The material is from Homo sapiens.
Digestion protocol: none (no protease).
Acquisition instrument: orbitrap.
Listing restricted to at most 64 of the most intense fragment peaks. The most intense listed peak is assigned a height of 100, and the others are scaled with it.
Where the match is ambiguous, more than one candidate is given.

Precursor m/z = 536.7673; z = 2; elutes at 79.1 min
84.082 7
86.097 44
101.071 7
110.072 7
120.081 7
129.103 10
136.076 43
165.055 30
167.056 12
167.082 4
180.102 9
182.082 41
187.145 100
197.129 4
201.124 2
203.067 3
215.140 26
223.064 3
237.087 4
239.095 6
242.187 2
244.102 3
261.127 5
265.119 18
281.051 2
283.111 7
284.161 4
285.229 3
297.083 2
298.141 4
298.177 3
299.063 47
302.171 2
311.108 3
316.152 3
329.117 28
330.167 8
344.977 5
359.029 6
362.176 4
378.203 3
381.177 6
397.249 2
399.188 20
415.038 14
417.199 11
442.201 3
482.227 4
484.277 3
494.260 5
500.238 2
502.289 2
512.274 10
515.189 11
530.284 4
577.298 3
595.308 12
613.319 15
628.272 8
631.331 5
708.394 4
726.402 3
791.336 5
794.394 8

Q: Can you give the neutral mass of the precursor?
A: The calculation (m/z − 1.00728) × 2 returns 1071.520 Da.

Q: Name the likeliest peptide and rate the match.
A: TLDSITLM[Oxidation]Y
Chance of being right: 99%
Could also be: none found

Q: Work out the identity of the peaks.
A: imm L/I = 86.097; imm Y = 136.076; y(1) = 182.082; a(2) = 187.145; b(2)-H2O = 197.129; internal-SI = 201.124; internal-DS = 203.067; b(2) = 215.140; internal-LM[Oxidation] = 261.127; y(2)-CH4SO = 265.119; internal-LDS-H2O = 298.141; a(3) = 302.171; y(2)-H2O = 311.108; internal-LDS = 316.152; y(2) = 329.117; b(3) = 330.167; internal-TLM[Oxidation] = 362.176; y(3)-CH4SO = 378.203; b(4)-H2O = 399.188; b(4) = 417.199; y(3) = 442.201; a(5) = 502.289; b(5)-H2O = 512.274; b(5) = 530.284; b(6)-H2O = 613.319; b(6) = 631.331; b(7)-H2O = 726.402; y(7)-CH4SO = 794.394